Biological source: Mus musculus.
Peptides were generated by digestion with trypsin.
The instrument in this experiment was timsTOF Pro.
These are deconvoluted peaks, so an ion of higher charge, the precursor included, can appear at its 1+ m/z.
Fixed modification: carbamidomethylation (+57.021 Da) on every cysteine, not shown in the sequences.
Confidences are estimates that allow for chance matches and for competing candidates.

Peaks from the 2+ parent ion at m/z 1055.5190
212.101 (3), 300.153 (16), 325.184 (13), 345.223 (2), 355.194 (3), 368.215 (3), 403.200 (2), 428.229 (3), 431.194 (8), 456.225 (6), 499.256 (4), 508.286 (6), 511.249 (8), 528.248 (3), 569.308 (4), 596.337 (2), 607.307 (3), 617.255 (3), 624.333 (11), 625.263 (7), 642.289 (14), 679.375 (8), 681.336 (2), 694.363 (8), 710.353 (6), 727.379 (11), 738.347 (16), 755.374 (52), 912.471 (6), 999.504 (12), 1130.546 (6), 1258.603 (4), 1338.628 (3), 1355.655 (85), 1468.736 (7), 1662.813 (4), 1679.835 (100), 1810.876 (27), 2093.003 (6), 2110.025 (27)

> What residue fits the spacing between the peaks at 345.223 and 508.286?
With a residue mass of 163.063, tyrosine (Y) matches the gap of 163.063.

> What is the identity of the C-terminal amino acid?
Residue: arginine (R).

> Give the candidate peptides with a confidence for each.
GEIMPNIPQMSAFWYAVR, probability 99%

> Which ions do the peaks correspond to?
int. PN 212.101, b3+ 300.153, int. PNI 325.184, y3+ 345.223, a4+ 403.200, b4+ 431.194, int. IMPN 456.225, y4+ 508.286, b5+ 528.248, b6-NH3+ 625.263, b6+ 642.289, int. PNIPQM 681.336, y5+ 694.363, a7+ 727.379, b7-NH3+ 738.347, b7+ 755.374, y7+ 912.471, y8+ 999.504, y9+ 1130.546, y10+ 1258.603, y11-NH3+ 1338.628, y11+ 1355.655, y12+ 1468.736, y14-NH3+ 1662.813, y14+ 1679.835, y15+ 1810.876, parent+ 2110.025